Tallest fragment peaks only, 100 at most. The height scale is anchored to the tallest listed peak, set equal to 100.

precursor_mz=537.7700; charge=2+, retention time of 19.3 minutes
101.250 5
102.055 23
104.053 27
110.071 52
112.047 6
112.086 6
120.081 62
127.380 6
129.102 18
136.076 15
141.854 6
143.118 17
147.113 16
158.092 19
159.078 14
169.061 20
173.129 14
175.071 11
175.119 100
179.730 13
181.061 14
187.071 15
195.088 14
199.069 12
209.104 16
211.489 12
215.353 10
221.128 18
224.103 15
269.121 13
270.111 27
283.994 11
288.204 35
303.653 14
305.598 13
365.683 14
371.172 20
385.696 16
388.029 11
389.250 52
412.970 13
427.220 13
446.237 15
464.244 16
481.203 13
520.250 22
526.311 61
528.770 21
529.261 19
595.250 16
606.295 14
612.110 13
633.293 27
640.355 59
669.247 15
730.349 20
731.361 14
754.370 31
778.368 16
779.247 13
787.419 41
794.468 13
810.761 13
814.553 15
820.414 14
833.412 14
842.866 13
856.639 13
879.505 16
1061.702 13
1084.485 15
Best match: EGTFNHTLR
Match probability: 0.99
Residues the ladder does not order: E1-G2
Identified fragments:
* 175.119 = y(1)
* 120.081 = Imm-F
* 526.311 = y(4)
* 640.355 = y(5)
* 389.250 = y(3)
* 110.071 = Imm-H
* 787.419 = y(6)
* 288.204 = y(2)
* 270.111 = b(3)-H2O
* 102.055 = a(1)
* 528.770 = prec-H2O^2
* 169.061 = b(2)-H2O
* 158.092 = y(1)-NH3
* 529.261 = prec-NH3^2
* 385.696 = y(6)-NH3^2
* 464.244 = y(8)-H2O^2
* 187.071 = b(2)
* 159.078 = a(2)
* 112.086 = Imm-R-NH3

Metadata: Recorded for this sample: run type: standard. Fragmentation mode: HCD. The peptides are synthetic standards.